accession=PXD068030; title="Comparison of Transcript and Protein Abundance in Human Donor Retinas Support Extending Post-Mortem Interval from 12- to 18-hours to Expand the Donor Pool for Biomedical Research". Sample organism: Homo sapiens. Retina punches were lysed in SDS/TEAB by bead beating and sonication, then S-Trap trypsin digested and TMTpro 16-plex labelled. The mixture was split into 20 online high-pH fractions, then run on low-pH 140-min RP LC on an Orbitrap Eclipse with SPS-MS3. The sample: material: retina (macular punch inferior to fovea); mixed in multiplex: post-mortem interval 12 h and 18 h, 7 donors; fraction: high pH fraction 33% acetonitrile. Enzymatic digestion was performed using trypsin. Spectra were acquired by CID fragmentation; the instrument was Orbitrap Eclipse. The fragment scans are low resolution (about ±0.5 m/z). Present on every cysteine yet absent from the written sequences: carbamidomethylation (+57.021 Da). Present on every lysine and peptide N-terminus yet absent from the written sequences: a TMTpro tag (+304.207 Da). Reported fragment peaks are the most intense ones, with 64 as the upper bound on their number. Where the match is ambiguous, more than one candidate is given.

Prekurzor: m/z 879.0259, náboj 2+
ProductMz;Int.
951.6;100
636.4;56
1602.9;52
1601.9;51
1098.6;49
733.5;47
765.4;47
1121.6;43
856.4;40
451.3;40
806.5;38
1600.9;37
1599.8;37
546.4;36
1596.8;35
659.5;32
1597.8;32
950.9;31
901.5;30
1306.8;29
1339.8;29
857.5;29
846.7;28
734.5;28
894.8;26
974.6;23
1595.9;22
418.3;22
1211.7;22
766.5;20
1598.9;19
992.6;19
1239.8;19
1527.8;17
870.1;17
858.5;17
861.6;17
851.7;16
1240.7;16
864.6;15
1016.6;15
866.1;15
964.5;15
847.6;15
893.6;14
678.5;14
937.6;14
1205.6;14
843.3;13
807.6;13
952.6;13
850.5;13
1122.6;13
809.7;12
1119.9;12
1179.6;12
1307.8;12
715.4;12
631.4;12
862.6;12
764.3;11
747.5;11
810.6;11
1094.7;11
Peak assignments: y1 +K at 451.3; y3 +GQ at 636.4; y4 +E at 765.4; y5 +V at 864.6; y6 +S at 951.6; y7 +F at 1098.6; y8 +I at 1211.7; y9 +Q at 1339.8; b1 +L at 418.3; b2 +Q at 546.4; b3 +I at 659.5; b4 +F at 806.5; b5 +S at 893.6; b6 +V at 992.6; b7 +E at 1121.6; b9 +GQ at 1306.8; y4-H2O at 747.5; b6-H2O at 974.6; a3 at 631.4; precursor-H2O(2+) at 870.1; y4 M+1 at 766.5; b4 M+1 at 807.6; y6 M+1 at 952.6; b7 M+1 at 1122.6; b9 M+1 at 1307.8
Rank 1: LQIFSVEGQK
Estimated confidence: 0.99
Runners-up: none close
Modifications: only the fixed ones | Molecular formula: C68[13C]14H135N15[15N]4O22 | Theoretical neutral mass: 1756.0380 Da | Intensity explained: 46% | Protein match: Structural maintenance of chromosomes flexible hinge domain-containing protein 1 (SMCHD1, A6NHR9) | Position in protein: 1039-1048 | Protein's organism: Homo sapiens | Observed mass: 1756.037 Da | Order not shown by the fragments: G8-Q9